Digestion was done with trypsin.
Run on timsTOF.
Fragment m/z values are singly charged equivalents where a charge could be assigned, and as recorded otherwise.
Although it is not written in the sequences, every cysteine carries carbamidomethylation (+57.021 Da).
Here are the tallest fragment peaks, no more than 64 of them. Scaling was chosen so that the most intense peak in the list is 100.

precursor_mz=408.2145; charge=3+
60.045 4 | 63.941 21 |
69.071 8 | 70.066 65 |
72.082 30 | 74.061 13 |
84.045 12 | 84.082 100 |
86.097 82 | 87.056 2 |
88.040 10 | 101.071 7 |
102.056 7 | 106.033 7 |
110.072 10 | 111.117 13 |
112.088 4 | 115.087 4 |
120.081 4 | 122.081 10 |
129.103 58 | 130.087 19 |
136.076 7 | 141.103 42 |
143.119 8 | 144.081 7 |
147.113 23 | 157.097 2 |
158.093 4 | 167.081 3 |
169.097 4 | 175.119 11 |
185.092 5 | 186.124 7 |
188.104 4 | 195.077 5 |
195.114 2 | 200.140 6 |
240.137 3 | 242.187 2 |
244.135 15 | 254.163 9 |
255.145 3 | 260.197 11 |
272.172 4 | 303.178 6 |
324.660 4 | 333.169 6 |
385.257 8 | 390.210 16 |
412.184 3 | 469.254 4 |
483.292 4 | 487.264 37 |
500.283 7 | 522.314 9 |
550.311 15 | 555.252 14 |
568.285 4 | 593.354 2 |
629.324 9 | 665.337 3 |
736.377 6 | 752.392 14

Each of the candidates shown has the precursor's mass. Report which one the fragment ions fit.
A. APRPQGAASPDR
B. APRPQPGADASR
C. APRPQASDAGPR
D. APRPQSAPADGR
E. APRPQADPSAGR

It is E, APRPQADPSAGR. Count the b and y ions that match: 3 for A, 3 for B, 4 for C, 3 for D and 8 for E.

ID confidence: very high
Fragment ions: S immonium at 60.05 | P immonium at 70.07 | Q-NH3 immonium at 84.05 | D immonium at 88.04 | Q immonium at 101.07 | R-NH3 immonium at 112.09 | a2 at 141.10 | y1-NH3 at 158.09 | b2 at 169.10 | y1 at 175.12 | y5(2+) at 244.14 | y3 at 303.18 | y4 at 390.21 | int. PQAD at 412.18 | y5-H2O at 469.25 | y5 at 487.26 | a5 at 522.31 | b5 at 550.31 | int. PRPQAD at 665.34 | b7 at 736.38